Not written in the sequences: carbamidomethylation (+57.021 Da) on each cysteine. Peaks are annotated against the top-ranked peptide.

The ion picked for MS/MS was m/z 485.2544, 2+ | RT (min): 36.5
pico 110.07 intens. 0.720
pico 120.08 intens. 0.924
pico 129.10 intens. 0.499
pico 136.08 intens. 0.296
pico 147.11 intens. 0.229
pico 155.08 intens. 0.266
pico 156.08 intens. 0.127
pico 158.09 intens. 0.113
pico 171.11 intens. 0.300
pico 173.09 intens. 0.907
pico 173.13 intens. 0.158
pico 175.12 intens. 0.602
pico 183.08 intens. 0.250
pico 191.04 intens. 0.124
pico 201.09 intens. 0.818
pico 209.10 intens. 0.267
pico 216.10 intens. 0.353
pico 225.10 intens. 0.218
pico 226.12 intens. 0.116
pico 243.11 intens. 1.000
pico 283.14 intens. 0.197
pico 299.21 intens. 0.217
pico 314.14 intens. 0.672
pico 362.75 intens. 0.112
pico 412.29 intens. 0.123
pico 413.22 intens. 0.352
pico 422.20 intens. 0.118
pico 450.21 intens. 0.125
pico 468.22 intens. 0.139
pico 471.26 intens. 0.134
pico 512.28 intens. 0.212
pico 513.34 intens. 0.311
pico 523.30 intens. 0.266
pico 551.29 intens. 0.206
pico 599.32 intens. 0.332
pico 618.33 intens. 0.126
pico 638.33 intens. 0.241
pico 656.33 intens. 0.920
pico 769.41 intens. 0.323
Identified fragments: 243.11 y_2 +HS; 314.14 y_3 +A; 413.22 y_4 +V; 512.28 y_5 +V; 599.32 y_6 +S; 656.33 y_7 +G; 769.41 y_8 +L; 201.09 b_2 +EA; 225.10 y_2-H2O; 638.33 y_7-H2O; 183.08 b_2-H2O; 173.09 a_2; 171.11 int. LG; 209.10 int. AH; 110.07 immonium H
First choice: EALGSVVAHS [0.99]
Precursor error: +1.6 ppm
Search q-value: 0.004
Taxon: Homo sapiens
Measured neutral mass: 968.494 Da
Specificity: one end was not made by the enzyme
Residues the ladder does not order: E1-A2, H9-S10

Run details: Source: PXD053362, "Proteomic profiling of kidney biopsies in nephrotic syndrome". The sample was taken from Homo sapiens. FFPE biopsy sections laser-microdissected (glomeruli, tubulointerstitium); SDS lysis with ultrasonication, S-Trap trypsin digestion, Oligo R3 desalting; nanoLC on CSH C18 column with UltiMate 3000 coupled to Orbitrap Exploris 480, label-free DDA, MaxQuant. Sample conditions: material: laser-microdissected kidney biopsy tissue (FFPE); clinical group: idiopathic nephrotic syndrome. Peptides were produced with trypsin as the protease. Mass spectrometer: Orbitrap Exploris 480. Fragmentation method: HCD.